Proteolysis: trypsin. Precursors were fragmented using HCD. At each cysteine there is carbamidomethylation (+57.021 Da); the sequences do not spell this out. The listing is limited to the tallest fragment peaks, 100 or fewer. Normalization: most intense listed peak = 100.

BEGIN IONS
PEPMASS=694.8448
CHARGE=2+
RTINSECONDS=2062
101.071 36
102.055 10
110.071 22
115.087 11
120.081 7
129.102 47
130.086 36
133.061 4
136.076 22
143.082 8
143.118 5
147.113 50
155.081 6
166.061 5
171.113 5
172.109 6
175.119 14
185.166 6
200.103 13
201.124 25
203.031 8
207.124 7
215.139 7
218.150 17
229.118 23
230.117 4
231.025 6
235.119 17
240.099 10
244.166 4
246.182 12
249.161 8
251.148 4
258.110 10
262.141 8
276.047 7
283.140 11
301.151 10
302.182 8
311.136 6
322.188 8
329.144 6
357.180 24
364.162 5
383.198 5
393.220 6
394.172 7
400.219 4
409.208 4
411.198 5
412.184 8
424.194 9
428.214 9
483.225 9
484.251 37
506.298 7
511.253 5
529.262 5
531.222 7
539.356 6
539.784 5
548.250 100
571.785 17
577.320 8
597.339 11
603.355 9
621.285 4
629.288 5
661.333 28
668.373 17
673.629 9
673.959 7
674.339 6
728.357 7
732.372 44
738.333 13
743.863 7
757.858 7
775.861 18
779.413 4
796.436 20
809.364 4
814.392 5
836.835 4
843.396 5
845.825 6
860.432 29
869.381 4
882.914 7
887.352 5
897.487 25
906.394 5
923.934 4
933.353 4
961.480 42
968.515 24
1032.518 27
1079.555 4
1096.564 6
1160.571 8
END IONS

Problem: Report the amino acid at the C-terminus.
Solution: R, that is, arginine.

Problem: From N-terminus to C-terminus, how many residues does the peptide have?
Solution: Peptide length = 12 residues.

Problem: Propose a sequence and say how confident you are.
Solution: VEQATQAIPM[Oxidation]ER
Conf.: near certain

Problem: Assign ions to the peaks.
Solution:
175.12,y(1) +R
548.25,y(4) +PM[Oxidation]E
661.33,y(5) +I
732.37,y(6) +A
860.43,y(7) +Q
961.48,y(8) +T
1032.52,y(9) +A
1160.57,y(10) +Q
229.12,b(2) +VE
357.18,b(3) +Q
428.21,b(4) +A
529.26,b(5) +T
728.36,b(7) +QA
484.25,y(4)-CH4SO
531.22,y(4)-NH3
597.34,y(5)-CH4SO
668.37,y(6)-CH4SO
796.44,y(7)-CH4SO
843.40,y(7)-NH3
968.52,y(9)-CH4SO
571.79,y(10)-H2O²⁺
511.25,b(5)-H2O
201.12,a(2)
400.22,a(4)
283.14,int QAT-H2O
301.15,int QAT
311.14,int EQA-H2O
329.14,int EQA
101.07,immonium Q
102.06,immonium E

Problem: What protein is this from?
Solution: Amyloid beta precursor like protein 1 (APLP1, P51693), residues 107 to 118.

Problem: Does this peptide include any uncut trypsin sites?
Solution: No, none.

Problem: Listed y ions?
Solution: y1, y4, y5, y6, y7, y8, y9 and y10.

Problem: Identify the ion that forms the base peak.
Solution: m/z: 548.250 | Ion: y(4) | Description: the last 4 residues (PMER), charge 1+